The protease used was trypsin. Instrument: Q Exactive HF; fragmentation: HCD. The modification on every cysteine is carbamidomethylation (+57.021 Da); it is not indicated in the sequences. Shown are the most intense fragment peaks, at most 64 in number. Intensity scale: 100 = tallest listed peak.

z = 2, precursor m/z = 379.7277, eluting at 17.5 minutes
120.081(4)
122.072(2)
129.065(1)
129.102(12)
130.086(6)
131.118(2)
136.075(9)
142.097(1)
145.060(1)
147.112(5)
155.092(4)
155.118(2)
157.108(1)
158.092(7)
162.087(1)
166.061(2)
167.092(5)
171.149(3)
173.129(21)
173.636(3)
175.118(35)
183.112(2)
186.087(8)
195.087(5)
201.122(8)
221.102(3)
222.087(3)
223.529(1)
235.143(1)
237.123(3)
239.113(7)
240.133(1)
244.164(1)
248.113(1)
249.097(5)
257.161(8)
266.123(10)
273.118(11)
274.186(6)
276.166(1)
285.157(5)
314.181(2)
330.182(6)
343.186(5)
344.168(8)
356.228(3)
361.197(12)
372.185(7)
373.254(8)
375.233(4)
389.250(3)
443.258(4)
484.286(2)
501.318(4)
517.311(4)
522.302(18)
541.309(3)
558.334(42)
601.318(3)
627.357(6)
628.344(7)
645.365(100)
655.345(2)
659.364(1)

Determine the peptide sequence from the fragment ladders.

Precursor at m/z 379.7277 and 2+, hence neutral mass 757.441 Da.

The y ladder begins at 19.018 (water plus a proton) and is read from the C-terminus:
y1 175.118: +156.100 = R
y2 274.186: +99.068 = V
y3 373.254: +99.068 = V
y5 558.334: +185.080 = a mass that would fit A + N, or G + Q
y6 645.365: +87.031 = S
Step from the final y ion to the whole peptide (MH+): 113.08 = L/I

So far the sequence reads LS<gap 185.080>VVR, with masses in place of the unread parts. L is written for L/I.

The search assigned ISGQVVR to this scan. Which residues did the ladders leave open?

- GQ: calculated 185.080, observed 185.080
The whole peptide comes to 757.445 Da, against 757.441 measured.

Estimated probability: 99%
Peak assignments:
145.060  internal SG
157.108  y1-H2O
158.092  y1-NH3
173.129  a2
175.118  y1
183.112  b2-H2O
186.087  internal GQ
201.122  b2
240.133  b3-H2O
257.161  y2-NH3
273.118  internal SGQ
274.186  y2
285.157  internal GQV
314.181  y6-H2O(2+)
356.228  y3-NH3
372.185  internal SGQV
373.254  y3
484.286  y4-NH3
541.309  y5-NH3
558.334  y5
627.357  y6-H2O
628.344  y6-NH3
645.365  y6